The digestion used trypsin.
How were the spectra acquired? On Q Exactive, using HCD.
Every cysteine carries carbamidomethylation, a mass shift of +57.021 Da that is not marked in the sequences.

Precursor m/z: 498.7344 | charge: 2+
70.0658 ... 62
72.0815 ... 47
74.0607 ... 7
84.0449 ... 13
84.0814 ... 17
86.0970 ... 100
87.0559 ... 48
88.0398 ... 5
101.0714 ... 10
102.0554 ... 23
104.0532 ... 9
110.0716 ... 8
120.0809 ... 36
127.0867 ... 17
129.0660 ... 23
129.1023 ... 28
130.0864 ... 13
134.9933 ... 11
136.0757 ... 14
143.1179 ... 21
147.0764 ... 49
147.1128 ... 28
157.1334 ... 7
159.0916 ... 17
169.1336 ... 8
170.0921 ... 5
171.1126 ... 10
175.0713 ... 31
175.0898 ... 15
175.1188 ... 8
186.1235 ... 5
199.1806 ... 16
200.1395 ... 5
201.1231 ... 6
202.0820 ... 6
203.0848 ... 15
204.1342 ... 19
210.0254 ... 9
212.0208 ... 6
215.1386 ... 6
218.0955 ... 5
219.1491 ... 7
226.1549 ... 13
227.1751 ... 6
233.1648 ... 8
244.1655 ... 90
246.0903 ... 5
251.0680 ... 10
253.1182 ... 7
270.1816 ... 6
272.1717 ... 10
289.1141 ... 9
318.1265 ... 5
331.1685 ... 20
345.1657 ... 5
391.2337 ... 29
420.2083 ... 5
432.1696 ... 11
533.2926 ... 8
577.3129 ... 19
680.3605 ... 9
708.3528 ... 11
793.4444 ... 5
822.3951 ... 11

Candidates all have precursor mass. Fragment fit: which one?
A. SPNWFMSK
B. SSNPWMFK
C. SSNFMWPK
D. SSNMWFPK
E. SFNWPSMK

D: SSNMWFPK. b and y ions matched to peaks: 1 for A, 5 for B, 6 for C, 8 for D and 1 for E.

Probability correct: 0.99
Fragment annotation: imm. P (70.0658); imm. K-NH3 (84.0814); imm. N (87.0559); imm. M (104.0532); imm. F (120.0809); y1-H2O (129.1023); y1-NH3 (130.0864); a2 (147.0764); y1 (147.1128); imm. W (159.0916); b2 (175.0713); y2-H2O (226.1549); y2 (244.1655); b3 (289.1141); y3 (391.2337); int(NMW) (432.1696); y4 (577.3129); y5 (708.3528); y6 (822.3951)